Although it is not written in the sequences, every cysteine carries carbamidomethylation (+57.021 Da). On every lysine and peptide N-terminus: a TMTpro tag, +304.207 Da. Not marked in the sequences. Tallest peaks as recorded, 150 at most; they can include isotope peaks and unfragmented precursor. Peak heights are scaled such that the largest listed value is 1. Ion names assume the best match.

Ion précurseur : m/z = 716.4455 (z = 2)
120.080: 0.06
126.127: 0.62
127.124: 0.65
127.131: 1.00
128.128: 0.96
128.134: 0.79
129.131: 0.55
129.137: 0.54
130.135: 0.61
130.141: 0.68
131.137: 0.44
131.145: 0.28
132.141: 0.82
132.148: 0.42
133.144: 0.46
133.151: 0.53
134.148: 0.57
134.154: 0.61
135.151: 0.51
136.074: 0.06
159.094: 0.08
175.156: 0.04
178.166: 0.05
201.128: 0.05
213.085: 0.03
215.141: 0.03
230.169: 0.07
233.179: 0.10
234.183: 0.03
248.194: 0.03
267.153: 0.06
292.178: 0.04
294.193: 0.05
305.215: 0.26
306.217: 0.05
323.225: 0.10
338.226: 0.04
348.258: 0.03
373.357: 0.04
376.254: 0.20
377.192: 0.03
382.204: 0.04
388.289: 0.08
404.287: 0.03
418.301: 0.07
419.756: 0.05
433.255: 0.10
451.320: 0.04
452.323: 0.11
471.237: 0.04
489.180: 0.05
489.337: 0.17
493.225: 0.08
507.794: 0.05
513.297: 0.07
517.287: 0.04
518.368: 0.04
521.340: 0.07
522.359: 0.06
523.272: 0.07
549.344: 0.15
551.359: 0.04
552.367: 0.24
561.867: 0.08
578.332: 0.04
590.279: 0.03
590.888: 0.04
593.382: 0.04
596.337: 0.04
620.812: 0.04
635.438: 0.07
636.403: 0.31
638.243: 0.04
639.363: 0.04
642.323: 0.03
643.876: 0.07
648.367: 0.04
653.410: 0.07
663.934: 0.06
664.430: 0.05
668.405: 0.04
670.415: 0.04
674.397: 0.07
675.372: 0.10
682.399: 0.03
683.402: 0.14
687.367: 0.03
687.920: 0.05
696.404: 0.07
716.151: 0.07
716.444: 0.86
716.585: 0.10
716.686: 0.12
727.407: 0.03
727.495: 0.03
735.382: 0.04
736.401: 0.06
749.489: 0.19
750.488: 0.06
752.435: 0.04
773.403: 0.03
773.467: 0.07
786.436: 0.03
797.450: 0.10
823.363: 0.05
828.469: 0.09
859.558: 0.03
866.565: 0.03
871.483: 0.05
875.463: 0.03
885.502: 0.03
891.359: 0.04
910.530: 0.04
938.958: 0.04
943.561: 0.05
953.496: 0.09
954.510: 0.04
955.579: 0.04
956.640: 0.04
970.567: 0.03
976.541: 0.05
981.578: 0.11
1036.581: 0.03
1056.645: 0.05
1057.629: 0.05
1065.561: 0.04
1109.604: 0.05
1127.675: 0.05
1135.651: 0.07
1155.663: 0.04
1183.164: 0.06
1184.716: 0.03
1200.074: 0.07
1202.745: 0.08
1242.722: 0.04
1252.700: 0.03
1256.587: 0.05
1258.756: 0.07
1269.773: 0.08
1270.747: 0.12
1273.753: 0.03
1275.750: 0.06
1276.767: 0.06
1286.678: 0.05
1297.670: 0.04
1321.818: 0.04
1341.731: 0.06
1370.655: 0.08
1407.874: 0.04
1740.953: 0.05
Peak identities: 451.32 y1, 552.37 y2, 683.40 y3, 943.56 y5, 1056.65 y6, 376.25 b1, 489.34 b2, 636.40 b3, 749.49 b4, 981.58 b6, 348.26 a1, 716.44 parent(2+), 120.08 imm(F), 305.22 whole tag, 126.13 reporter, 127.12 reporter, 127.13 reporter, 128.13 reporter, 128.13 reporter, 129.13 reporter, 129.14 reporter, 130.14 reporter, 130.14 reporter, 131.14 reporter, 131.15 reporter, 132.14 reporter, 132.15 reporter, 133.14 reporter, 133.15 reporter, 134.15 reporter, 134.15 reporter, 135.15 reporter, 306.22 whole tag isotope, 750.49 b4 isotope
Best match: ALFLMTK (99%)
Chemical formula: C55[13C]14H116N10[15N]4O15S
Calculated monoisotopic mass: 1430.8816 Da
Matched intensity: 69%
Cleavages seen: 6 of 6
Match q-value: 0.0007
Source protein: Mitogen-activated protein kinase kinase kinase kinase 3 (MAP4K3, Q8IVH8)
Location: 222-228
Taxon: Homo sapiens
Neutral mass: 1430.876 Da
Stretches of unproven order: none

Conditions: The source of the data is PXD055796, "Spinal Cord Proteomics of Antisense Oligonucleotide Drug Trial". Origin (species): Homo sapiens. The sample: run type: fraction series; material: spinal cord tissue; extract: high-pH reversed-phase peptide fraction; fraction: 54. The digestion used trypsin. MS2 spectra: HCD, acquired on Orbitrap Astral.